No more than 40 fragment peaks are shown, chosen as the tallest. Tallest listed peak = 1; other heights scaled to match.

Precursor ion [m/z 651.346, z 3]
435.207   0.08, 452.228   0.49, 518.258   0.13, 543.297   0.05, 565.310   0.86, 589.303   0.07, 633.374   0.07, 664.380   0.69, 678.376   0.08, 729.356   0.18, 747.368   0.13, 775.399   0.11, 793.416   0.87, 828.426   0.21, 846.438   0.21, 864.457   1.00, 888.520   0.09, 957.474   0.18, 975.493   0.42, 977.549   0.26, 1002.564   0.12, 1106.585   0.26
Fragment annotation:
ion	m/z
y3-NH3	435.207
y3	452.228
b4	518.258
y4	565.310
b5	589.303
y5	664.380
b7-H2O	729.356
b7	747.368
y6-H2O	775.399
y6	793.416
b8-H2O	828.426
b8	846.438
y7	864.457
b9-H2O	957.474
b9	975.493
y8	977.549
y9	1106.585
Proposed sequence: LFEQAGTVEIAEVIYNR (firm)
Modifications: none; Formula: C88H138N22O28; Explained intensity: 94%; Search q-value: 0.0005; Neutral mass: 1951.016 Da; Stretches of unproven order: L1-Q4, G6-T7, Y15-R17

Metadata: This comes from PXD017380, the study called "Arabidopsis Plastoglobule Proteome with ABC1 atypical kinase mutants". This one is from Arabidopsis thaliana. The sample: strain: Col-0; time: 2.5 weeks growth; medium: soil, 16 hour photoperiod. The digestion used trypsin. For these measurements the instrument was Q Exactive.